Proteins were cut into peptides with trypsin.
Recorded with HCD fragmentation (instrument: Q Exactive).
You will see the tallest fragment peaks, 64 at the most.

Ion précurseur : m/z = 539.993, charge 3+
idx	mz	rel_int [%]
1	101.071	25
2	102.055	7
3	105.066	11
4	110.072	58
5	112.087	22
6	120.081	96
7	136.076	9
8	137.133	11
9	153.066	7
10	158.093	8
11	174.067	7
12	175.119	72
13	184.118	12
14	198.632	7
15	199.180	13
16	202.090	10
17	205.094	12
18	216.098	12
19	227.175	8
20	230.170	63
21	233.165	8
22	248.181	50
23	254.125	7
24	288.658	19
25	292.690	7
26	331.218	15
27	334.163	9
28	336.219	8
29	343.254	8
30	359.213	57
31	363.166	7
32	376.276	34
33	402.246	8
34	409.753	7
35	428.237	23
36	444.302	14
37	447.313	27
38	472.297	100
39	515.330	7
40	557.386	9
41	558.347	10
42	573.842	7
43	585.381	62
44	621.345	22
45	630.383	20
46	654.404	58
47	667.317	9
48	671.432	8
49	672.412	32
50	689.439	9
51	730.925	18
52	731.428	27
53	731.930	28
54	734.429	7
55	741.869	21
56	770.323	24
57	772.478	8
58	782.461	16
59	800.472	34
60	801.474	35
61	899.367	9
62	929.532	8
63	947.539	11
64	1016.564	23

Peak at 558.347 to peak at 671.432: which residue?
Gap 113.085: leucine or isoleucine (L/I), residue mass 113.084.

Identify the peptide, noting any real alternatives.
{"(tmt)-ELISQFLLNRR": "99%"}

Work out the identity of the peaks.
175.119 is y1; 331.218 is y2; 558.347 is y4; 671.432 is y5; 336.219 is y5^2; 409.753 is y6^2; 573.842 is y9^2; 630.383 is y10^2; 359.213 is b1; 472.297 is b2; 585.381 is b3; 672.412 is b4; 800.472 is b5; 947.539 is b6; 158.093 is y1-NH3; 428.237 is y3-NH3; 801.474 is y6-NH3; 1016.564 is y8-NH3; 654.404 is b4-H2O; 782.461 is b5-H2O; 929.532 is b6-H2O; 444.302 is a2; 557.386 is a3; 772.478 is a5; 199.180 is int(LI-CO); 216.098 is int(SQ); 227.175 is int(LI); 363.166 is int(SQF); 101.071 is immonium Q; 102.055 is immonium E; 112.087 is immonium R-NH3; 120.081 is immonium F; 230.170 is cleaved tag

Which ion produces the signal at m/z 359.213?
Ion b1 is the peak at m/z 359.213: the first residue (E), charge 1+.

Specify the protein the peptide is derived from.
Alpha-1-antitrypsin 1-4 (Serpina1d, Q00897), residues 288 to 298.

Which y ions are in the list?
y1, y2, y4, y5, y6, y9 and y10.